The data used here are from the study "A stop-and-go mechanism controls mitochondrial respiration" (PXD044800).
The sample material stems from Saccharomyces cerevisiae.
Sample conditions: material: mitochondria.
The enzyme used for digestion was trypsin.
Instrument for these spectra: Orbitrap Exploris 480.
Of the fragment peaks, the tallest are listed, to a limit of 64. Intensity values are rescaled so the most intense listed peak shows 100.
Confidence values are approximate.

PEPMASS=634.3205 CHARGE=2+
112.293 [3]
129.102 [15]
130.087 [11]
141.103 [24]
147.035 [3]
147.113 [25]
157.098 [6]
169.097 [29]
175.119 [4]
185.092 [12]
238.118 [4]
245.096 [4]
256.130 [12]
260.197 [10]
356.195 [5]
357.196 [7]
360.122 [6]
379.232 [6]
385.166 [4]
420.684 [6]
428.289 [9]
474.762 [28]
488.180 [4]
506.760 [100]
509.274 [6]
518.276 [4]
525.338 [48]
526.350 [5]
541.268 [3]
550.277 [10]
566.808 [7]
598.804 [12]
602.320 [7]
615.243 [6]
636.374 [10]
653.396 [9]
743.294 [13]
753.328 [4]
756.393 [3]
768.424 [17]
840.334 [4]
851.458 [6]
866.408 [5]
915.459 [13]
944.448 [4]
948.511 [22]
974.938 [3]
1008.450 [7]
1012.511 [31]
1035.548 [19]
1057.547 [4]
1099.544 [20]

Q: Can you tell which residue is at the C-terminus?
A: K, that is, lysine.

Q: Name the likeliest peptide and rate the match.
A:
* APSPM[Oxidation]DQPPAIK [99%]

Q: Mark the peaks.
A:
y1-18: 129.102
y1-17: 130.087
a2: 141.103
y1: 147.113
int. PS-28: 157.098
b2: 169.097
int. PS: 185.092
b3-18: 238.118
int. PM[Oxidation]: 245.096
b3: 256.130
y2: 260.197
int. PM[Oxidation]D: 360.122
int. PPAI: 379.232
y4: 428.289
y9-64^2+: 474.762
int. PM[Oxidation]DQ: 488.180
y9^2+: 506.760
y10-64^2+: 518.276
y5: 525.338
y10-18^2+: 541.268
y10^2+: 550.277
y11^2+: 598.804
precursor-64^2+: 602.320
b6: 615.243
y6-17: 636.374
y6: 653.396
b7: 743.294
y7: 768.424
y8-64: 851.458
y8: 915.459
b10-64: 944.448
y9-64: 948.511
b10: 1008.450
y9: 1012.511
y10-64: 1035.548
y10: 1099.544

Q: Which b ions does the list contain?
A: b2, b3, b6, b7 and b10.

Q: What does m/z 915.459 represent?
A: The peak at m/z 915.459 is the ion y8, which here means the last 8 residues (MDQPPAIK), charge 1+.